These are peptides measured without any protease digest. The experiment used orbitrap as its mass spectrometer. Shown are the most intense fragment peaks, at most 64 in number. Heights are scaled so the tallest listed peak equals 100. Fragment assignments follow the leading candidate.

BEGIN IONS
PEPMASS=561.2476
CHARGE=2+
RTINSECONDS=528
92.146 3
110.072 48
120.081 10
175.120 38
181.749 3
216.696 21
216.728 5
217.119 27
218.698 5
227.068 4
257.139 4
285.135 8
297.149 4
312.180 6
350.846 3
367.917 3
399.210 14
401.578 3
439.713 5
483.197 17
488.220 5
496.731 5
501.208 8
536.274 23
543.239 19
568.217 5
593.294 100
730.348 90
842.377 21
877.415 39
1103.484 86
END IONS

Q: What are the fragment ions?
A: 175.120 = y1, 312.180 = y2, 399.210 = y3, 536.274 = y4, 593.294 = y5, 297.149 = y5 2+, 730.348 = y6, 877.415 = y7, 496.731 = y8 2+, 488.220 = y8-NH3 2+, 227.068 = b2-H2O, 568.217 = b5-H2O, 257.139 = int FH-CO, 285.135 = int FH, 110.072 = imm H, 120.081 = imm F

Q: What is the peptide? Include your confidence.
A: EDFHGHSHR (0.99)